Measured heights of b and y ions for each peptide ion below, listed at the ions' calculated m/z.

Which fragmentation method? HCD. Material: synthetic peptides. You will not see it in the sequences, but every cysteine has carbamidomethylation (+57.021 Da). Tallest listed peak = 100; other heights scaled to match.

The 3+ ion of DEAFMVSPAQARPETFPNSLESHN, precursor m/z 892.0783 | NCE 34
316.114 100 = b3
245.077 96 = b2
270.120 34 = y2
357.152 28 = y3
991.472 27 = y18(2+)
463.182 26 = b4
947.956 25 = y17(2+)
1041.006 22 = y19(2+)
1106.526 13 = y20(2+)
897.406 12 = y8
486.194 11 = y4
133.061 8 = y1
594.223 8 = b5
863.911 5 = y15(2+)
686.310 5 = y6
686.312 5 = y12(2+)
599.278 4 = y5
1371.618 4 = y12
899.429 4 = y16(2+)
1180.060 3 = y21(2+)
693.291 3 = b6

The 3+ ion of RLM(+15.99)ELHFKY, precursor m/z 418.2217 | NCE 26
546.270 100 = b4
182.081 83 = y1
354.197 60 = y5(2+)
398.710 49 = b6(2+)
594.303 39 = y4
536.292 35 = b8(2+)
659.354 31 = b5
297.655 30 = y4(2+)
457.245 30 = y3
796.413 22 = b6
417.228 17 = b3
472.245 16 = b7(2+)
310.176 10 = y2
209.118 10 = b3(2+)
943.482 7 = b7

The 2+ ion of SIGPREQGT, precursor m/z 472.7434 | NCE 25
744.363 100 = y7
201.123 25 = b2
372.685 20 = y7(2+)
687.342 10 = y6
768.400 8 = b7
825.421 6 = b8
120.066 5 = y1
177.087 5 = y2
258.145 5 = b3
429.227 3 = y8(2+)
344.175 2 = y6(2+)
640.341 2 = b6
413.214 1 = b8(2+)
590.289 1 = y5
384.704 1 = b7(2+)
511.299 1 = b5
305.146 1 = y3

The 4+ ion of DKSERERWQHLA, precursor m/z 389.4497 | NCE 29
608.297 100 = b9(2+)
451.553 90 = b10(3+)
437.890 81 = y10(3+)
676.826 41 = b10(2+)
203.139 33 = y2
480.588 22 = y11(3+)
405.867 14 = b9(3+)
451.228 12 = b7(2+)
489.248 6 = b11(3+)
544.268 6 = b8(2+)
408.879 4 = y9(3+)
340.198 4 = y3
365.865 4 = y8(3+)
363.181 4 = b8(3+)
244.129 4 = b2
656.331 2 = y10(2+)
373.177 2 = b6(2+)

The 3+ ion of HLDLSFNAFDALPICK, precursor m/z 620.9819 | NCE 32
517.280 100 = y4
307.143 41 = y2
816.428 36 = y7
898.442 29 = b8
566.293 28 = b5
827.405 28 = b7
713.362 19 = b6
701.401 19 = y6
449.725 17 = b8(2+)
630.364 15 = y5
963.497 14 = y8
479.261 11 = b4
414.206 9 = b7(2+)
251.150 8 = b2
1231.574 6 = b11
366.177 6 = b3
420.228 4 = y3
147.113 4 = y1
1160.537 3 = b10
259.144 3 = y4(2+)
1034.534 3 = y9
357.184 2 = b6(2+)
1045.510 1 = b9
523.259 1 = b9(2+)
1344.658 1 = b12
580.772 1 = b10(2+)
1148.577 1 = y10
315.686 1 = y5(2+)
482.252 1 = y8(2+)
283.650 1 = b5(2+)

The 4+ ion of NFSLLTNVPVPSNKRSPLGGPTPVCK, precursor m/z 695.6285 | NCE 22
840.132 100 = y24(3+)
262.119 51 = b2
773.427 48 = y22(3+)
735.732 47 = y21(3+)
811.121 27 = y23(3+)
946.015 18 = y18(2+)
631.012 16 = y18(3+)
702.049 13 = y20(3+)
349.151 9 = b3
847.954 7 = y16(2+)
575.319 7 = b5
834.465 6 = b15(2+)
462.235 6 = b4
565.638 5 = y16(3+)
664.035 5 = y19(3+)
889.478 3 = b8
676.366 3 = b6
889.155 1 = y25(3+)
790.409 1 = b7
1052.570 1 = y20(2+)
995.549 1 = y19(2+)
604.312 1 = y5
1103.094 1 = y21(2+)
307.143 1 = y2
815.408 1 = y8
147.113 1 = y1
503.265 1 = y4
897.488 1 = y17(2+)
1159.636 1 = y22(2+)
504.277 1 = y14(3+)
799.428 1 = y15(2+)
758.387 1 = y7
252.136 1 = y4(2+)

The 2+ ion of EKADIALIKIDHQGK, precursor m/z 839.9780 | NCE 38
469.252 100 = y4
697.363 88 = y6
825.458 84 = y7
938.542 75 = y8
584.279 66 = y5
258.145 63 = b2
147.113 59 = y1
1051.626 59 = y9
444.209 51 = b4
329.182 49 = b3
1122.663 48 = y10
204.134 38 = y2
332.193 36 = y3

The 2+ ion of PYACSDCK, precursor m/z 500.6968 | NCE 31
740.270 100 = y6
903.333 79 = y7
307.143 71 = y2
261.123 34 = b2
669.233 24 = y5
694.250 19 = b6
509.202 15 = y4
332.160 9 = b3
147.113 7 = y1
422.170 5 = y3

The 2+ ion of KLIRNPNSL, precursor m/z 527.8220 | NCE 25
462.275 100 = b8(2+)
813.458 99 = y7
926.542 94 = y8
418.759 46 = b7(2+)
700.374 29 = y6
625.414 22 = b5
219.134 22 = y2
242.186 19 = b2
836.510 17 = b7
430.230 15 = y4
511.371 10 = b4
355.270 9 = b3
544.273 7 = y5

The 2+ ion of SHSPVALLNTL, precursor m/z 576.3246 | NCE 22
510.777 100 = b10(2+)
805.457 53 = b8
692.373 52 = b7
919.500 41 = b9
233.150 37 = y2
347.193 22 = y3
403.232 14 = b8(2+)
579.289 14 = b6
508.251 12 = b5
225.098 10 = b2
573.361 7 = y5
1020.547 7 = b10
312.130 6 = b3
644.398 5 = y6
132.102 4 = y1
346.690 4 = b7(2+)
927.551 1 = y9
840.519 1 = y8

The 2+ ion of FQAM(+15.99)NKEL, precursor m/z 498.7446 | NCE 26
721.355 100 = y6
276.134 67 = b2
132.102 21 = y1
433.197 13 = b7(2+)
650.318 12 = y5
425.210 12 = y7(2+)
849.413 11 = y7
865.387 8 = b7
347.171 8 = b3
503.282 7 = y4

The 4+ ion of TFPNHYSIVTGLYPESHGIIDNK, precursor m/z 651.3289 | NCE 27
555.283 100 = y10(2+)
785.397 74 = y21(3+)
1109.559 71 = y10
772.391 64 = y14(2+)
636.815 63 = y11(2+)
721.867 50 = y13(2+)
960.457 37 = b8
249.123 35 = b2
261.156 32 = y2
1059.526 19 = b9
821.925 15 = y15(2+)
693.357 13 = y12(2+)
376.183 11 = y3
489.267 11 = y4
796.431 10 = y7
1012.506 10 = y9
847.373 10 = b7
515.263 9 = y14(3+)
659.372 9 = y6
883.463 5 = y8
1272.622 5 = y11
147.113 4 = y1
442.235 4 = y8(2+)
1003.515 4 = y18(2+)
753.046 4 = y20(3+)
1217.595 4 = b11
424.879 4 = y11(3+)
580.790 4 = b10(2+)
424.190 3 = b7(2+)

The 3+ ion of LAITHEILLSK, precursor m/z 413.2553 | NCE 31
470.777 100 = y8(2+)
420.253 93 = y7(2+)
562.837 65 = y10(2+)
234.145 52 = y2
185.128 40 = b2
527.319 38 = y9(2+)
702.440 34 = y6
147.113 30 = y1
839.499 30 = y7
940.546 28 = y8
778.446 24 = b7
665.362 22 = b6
347.229 18 = y3
573.397 16 = y5
460.313 14 = y4
891.530 9 = b8
333.184 2 = b6(2+)
298.213 2 = b3

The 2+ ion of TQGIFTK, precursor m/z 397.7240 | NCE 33
565.334 100 = y5
147.113 85 = y1
248.160 70 = y2
395.229 63 = y3
230.114 42 = b2
693.393 13 = y6
287.135 13 = b3